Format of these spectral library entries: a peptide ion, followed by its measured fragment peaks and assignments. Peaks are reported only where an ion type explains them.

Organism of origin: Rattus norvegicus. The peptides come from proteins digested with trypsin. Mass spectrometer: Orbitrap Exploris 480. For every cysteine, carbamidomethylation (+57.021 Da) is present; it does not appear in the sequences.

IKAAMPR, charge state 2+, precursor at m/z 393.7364
175.12	57	y1
242.19	6	b2
255.15	15	y2-NH3
272.17	6	y2
328.68	9	y6-NH3 2+
337.19	17	y6 2+
403.21	4	y3
474.25	15	y4
545.29	100	y5
673.38	15	y6
Estimated probability: 0.99

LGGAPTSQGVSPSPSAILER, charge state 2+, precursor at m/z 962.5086
171.11	8	b2
175.12	21	y1
199.11	11	internal PT
228.13	17	b3
243.13	5	internal LE
271.18	11	a4
299.17	6	b4
414.20	13	internal PTSQ
417.24	6	y3
471.22	7	internal PTSQG
570.29	9	internal PTSQGV
785.45	18	y7
813.43	25	y16 2+
868.45	5	b10
872.48	6	y8
969.54	75	y9
1056.57	100	y10
1155.64	18	y11
1212.66	67	y12
1340.72	18	y13
1427.76	20	y14
1528.80	10	y15
1625.85	20	y16
Estimated probability: 0.98